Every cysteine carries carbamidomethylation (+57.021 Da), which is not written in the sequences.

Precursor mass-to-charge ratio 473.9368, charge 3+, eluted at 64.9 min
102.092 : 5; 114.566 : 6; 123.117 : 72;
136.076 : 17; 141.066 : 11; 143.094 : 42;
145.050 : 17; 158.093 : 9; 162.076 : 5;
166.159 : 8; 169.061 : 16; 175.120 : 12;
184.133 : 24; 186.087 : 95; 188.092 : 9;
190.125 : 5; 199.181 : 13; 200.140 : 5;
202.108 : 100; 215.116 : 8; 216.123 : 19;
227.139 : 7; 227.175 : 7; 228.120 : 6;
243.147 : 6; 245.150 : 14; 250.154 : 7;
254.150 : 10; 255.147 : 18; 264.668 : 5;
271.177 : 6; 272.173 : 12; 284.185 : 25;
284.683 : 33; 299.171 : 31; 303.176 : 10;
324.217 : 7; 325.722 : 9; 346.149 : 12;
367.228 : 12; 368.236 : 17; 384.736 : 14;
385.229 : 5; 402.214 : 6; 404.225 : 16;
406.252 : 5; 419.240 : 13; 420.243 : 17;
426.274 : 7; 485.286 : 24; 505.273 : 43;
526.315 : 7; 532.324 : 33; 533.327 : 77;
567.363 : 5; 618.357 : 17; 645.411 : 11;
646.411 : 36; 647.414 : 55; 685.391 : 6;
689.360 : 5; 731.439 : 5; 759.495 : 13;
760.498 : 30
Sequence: VNQALYLITTGAR
Estimated confidence: 90%
PTMs: none
Chemical formula: C63H106N18O19
Theoretical neutral mass: 1418.7882 Da
Intensity explained: 11%
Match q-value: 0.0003
What each peak is:
mz,ion
175.120,y_1 +R
303.176,y_3 +GA
404.225,y_4 +T
505.273,y_5 +T
618.357,y_6 +I
731.439,y_7 +L
689.360,b_6
158.093,y_1-NH3
136.076,imm. Y

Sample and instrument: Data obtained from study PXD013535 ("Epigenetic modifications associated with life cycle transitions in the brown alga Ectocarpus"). The sample was taken from Ectocarpus siliculosus. Recorded for this sample: strain: Ec32; material: histones from isolated nuclei; extract: acid-extracted histones, SDS-PAGE gel band, protease digest. Digestion protease: trypsin. The fragmentation method was HCD, and the measurements were made on Q Exactive HF-X.